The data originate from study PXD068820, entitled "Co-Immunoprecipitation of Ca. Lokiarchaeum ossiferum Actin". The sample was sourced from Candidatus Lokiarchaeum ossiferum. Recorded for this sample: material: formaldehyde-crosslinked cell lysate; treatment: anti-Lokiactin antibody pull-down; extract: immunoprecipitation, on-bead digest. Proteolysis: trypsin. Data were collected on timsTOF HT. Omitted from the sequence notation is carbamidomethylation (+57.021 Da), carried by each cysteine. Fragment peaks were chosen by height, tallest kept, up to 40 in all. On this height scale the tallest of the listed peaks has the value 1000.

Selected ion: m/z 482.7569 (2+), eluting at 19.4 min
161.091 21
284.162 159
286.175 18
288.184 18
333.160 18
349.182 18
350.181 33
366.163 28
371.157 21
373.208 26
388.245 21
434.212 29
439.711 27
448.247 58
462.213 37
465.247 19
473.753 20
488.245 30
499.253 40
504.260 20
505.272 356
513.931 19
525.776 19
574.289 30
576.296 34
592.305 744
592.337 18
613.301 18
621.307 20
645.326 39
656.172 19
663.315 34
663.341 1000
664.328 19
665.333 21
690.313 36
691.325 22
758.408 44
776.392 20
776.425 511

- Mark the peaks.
  m/z 349.18: y3 +SSR
m/z 448.25: y4 +V
m/z 505.27: y5 +G
m/z 592.31: y6 +S
m/z 663.34: y7 +A
m/z 776.43: y8 +L
m/z 373.21: b4
m/z 488.25: y5-NH3
m/z 574.29: y6-H2O
m/z 645.33: y7-H2O
m/z 758.41: y8-H2O
m/z 284.16: b3-H2O
m/z 499.25: b6-H2O
m/z 161.09: a2
m/z 473.75: precursor-H2O++
m/z 286.18: int(TLA)

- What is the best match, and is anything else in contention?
  STLASGVSSR - near certain

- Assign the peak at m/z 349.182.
  The peak at m/z 349.182 is assigned to y3, which represents the last 3 residues (SSR), charge 1+.

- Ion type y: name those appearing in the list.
  y3, y4, y5, y6, y7 and y8.

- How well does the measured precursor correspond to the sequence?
  The theoretical m/z is 482.7565, which gives an error of +0.7 ppm.